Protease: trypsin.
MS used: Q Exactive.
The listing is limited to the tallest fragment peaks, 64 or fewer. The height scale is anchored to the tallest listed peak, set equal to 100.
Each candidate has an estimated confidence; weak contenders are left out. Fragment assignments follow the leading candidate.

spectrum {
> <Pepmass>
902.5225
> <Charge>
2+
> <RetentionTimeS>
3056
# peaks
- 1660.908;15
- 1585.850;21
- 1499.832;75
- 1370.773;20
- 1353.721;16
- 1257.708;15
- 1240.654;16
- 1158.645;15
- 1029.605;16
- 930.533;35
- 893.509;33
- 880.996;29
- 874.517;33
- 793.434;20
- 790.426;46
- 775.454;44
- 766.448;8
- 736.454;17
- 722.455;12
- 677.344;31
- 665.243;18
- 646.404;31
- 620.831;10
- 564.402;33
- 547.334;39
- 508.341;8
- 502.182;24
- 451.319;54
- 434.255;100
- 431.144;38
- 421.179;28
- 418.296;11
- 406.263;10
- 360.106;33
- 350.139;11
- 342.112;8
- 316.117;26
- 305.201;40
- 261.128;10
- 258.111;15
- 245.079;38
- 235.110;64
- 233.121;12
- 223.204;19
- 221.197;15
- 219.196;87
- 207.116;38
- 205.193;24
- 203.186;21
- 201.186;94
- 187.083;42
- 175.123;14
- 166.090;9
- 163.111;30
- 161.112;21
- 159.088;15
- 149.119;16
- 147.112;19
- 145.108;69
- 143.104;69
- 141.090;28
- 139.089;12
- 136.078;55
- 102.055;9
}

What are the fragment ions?
102.055: imm E
406.263: a1
434.255: b1
451.319: y1
547.334: b2
564.402: y2
620.831: b9^2
646.404: b3
736.454: y4
775.454: b4
874.517: b5
893.509: prec-H2O^2
930.533: y6
1029.605: y7
1158.645: y8
1240.654: b9
1257.708: y9
1353.721: b10
1370.773: y10

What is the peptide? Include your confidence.
[iTRAQ8plex]-ELVEVGHGDLK[iTRAQ8plex]
Certainty: confident, 99%

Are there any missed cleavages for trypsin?
No.